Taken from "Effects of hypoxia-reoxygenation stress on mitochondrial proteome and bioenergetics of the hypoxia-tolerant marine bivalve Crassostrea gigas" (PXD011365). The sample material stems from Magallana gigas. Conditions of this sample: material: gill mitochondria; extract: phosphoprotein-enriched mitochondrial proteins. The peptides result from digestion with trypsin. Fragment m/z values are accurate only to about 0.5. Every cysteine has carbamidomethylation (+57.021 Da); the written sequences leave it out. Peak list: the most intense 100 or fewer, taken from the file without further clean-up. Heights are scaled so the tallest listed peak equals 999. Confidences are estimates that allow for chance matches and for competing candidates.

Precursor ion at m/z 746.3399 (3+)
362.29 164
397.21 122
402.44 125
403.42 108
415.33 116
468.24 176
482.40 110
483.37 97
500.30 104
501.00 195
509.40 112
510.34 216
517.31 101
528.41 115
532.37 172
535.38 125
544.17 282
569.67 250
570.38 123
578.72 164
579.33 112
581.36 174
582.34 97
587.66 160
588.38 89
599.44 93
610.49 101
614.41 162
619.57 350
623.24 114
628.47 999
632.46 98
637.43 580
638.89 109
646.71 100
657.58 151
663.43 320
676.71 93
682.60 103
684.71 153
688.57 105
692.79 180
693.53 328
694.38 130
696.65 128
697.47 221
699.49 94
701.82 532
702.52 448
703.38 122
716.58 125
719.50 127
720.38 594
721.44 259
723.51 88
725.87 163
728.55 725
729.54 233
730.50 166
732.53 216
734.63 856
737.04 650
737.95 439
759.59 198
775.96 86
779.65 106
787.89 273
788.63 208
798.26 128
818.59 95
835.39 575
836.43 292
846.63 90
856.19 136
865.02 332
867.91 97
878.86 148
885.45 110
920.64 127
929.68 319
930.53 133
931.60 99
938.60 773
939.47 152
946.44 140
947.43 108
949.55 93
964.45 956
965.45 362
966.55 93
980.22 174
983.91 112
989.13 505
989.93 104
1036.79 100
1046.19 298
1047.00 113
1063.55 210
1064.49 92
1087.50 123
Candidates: {"NRPNSQTSDSSVEDGPGFTNK": 0.99}
Share of listed intensity explained: 41% | Bonds covered: 13 of 20 | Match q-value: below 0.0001 | Measured neutral mass: 2235.998 Da | Order not fixed by the main ion series: N1-R2, P3-S8, P16-G17
Peak identities: 362.29 is y3+, 532.37 is y10++, 619.57 is y12++, 628.47 is b12-H2O++, 637.43 is b12++, 663.43 is y6+, 701.82 is b13++, 720.38 is y7+, 721.44 is y7+ isotope, 759.59 is b14++, 787.89 is b15++, 835.39 is y8+, 865.02 is b17++, 885.45 is b8+, 938.60 is b18++, 946.44 is y9-H2O+, 964.45 is y9+, 965.45 is y9+ isotope, 983.91 is y19++, 989.13 is b19++, 1046.19 is b20++, 1063.55 is y10+, 1064.49 is y10+ isotope, 1087.50 is b10+